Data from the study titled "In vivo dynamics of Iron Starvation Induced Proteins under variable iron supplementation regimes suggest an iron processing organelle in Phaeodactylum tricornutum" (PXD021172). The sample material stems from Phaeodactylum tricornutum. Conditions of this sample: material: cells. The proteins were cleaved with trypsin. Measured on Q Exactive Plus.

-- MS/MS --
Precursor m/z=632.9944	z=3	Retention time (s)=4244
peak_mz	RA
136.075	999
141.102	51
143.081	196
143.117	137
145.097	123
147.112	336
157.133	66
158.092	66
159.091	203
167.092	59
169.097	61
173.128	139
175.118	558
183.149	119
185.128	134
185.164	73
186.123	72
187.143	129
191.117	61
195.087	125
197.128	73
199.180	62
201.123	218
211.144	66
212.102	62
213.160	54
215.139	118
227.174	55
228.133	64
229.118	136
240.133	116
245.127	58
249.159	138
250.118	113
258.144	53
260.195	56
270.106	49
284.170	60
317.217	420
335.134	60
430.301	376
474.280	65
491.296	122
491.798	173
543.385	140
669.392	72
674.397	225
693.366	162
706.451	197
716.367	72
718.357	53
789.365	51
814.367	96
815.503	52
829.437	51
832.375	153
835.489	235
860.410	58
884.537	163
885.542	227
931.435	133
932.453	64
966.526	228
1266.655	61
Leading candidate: AAFFGHSNVMEYLIGLK (confidence 99%)
PTMs: none | Formula: C89H133N21O23S | Explained intensity: 46% | Bonds covered: 11 of 16 | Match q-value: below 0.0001 | Protein match: Ankyrin (PTTT1_LOCUS8940, A0A8J9S0G6) | Order not shown by the fragments: F3-H6, S7-N8
Ions assigned: {"Y immonium": 136.075, "b2": 143.081, "y1": 147.112, "internal-GH-28": 167.092, "internal-GH": 195.087, "internal-LI-28": 199.180, "internal-LI": 227.174, "y2": 260.195, "y3": 317.217, "y4": 430.301, "y5": 543.385, "y12-18(2+)": 693.366, "y6": 706.451, "b8-18": 814.367, "b8": 832.375, "y7": 835.489, "b9": 931.435, "y8": 966.526, "y11": 1266.655}